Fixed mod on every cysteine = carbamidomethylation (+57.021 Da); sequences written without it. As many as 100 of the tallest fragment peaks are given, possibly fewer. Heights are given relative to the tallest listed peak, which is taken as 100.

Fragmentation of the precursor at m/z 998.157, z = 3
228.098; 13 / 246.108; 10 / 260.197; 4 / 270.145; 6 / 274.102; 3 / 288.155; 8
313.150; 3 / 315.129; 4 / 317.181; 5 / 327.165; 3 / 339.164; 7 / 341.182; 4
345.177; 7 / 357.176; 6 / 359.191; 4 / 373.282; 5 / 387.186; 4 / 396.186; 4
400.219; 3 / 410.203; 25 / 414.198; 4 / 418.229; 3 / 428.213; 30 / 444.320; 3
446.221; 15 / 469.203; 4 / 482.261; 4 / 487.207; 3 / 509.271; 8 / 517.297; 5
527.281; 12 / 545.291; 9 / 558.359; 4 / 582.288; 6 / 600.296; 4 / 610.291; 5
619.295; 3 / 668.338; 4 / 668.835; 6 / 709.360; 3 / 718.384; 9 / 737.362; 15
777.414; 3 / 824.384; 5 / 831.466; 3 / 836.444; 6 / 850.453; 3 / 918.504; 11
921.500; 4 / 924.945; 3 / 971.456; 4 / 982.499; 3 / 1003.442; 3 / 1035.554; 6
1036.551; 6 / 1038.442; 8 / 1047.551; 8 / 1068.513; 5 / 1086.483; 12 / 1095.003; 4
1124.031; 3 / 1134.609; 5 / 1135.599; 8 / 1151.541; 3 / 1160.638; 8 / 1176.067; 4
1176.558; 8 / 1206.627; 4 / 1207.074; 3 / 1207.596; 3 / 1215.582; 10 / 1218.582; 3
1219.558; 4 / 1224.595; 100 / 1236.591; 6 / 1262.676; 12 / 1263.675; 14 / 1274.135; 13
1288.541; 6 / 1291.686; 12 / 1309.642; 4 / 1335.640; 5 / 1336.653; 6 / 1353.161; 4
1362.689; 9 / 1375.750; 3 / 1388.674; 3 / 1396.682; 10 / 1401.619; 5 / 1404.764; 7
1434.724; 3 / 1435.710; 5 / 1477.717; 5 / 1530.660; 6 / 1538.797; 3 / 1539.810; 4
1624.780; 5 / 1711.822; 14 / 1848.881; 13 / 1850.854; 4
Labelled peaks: 228.098 is SSA-H2O internal, 246.108 is SSA internal, 260.197 is y2, 270.145 is b3-H2O, 288.155 is b3, 313.150 is PSQ internal, 345.177 is SSAV internal, 357.176 is b4-H2O, 359.191 is LSSA internal, 373.282 is y3, 418.229 is a5, 428.213 is b5-H2O, 444.320 is y4, 446.221 is b5, 517.297 is a6, 527.281 is b6-H2O, 545.291 is b6, 558.359 is y5, 600.296 is PSQSSI internal, 718.384 is y6, 831.466 is y7, 918.504 is y8, 924.945 is y16²⁺, 1047.551 is y9, 1068.513 is y19²⁺, 1124.031 is y20-NH3²⁺, 1160.638 is y10, 1176.067 is y21²⁺, 1176.558 is y21²⁺ isotope, 1215.582 is y22-H2O²⁺, 1224.595 is y22²⁺, 1274.135 is y23²⁺, 1309.642 is y24²⁺, 1353.161 is y25²⁺, 1362.689 is y12, 1396.682 is y26²⁺, 1477.717 is y13, 1624.780 is y14, 1711.822 is y15, 1848.881 is y16
Candidate: SLSSAVPSQSSIHSFDSDLESLCNALLK
Probability correct: 99%
PTMs: only the fixed ones
Elemental formula: C127H206N34O47S
Calculated monoisotopic mass: 2991.4495 Da
Intensity explained: 55%
Order not fixed by the main ion series: S1-L2, S8-Q9, S10-I12, S17-D18, L27-K28

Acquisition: Taxon: Homo sapiens. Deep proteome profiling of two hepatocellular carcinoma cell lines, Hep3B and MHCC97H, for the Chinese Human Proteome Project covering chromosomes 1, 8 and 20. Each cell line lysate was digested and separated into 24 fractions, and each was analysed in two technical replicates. The sample: run type: fraction series; strain: Hep3B; material: cells; health: hepatocellular carcinoma; method: Q Exactive, data-dependent LC-MS/MS; fraction: fraction 13. Fragmentation was carried out by HCD.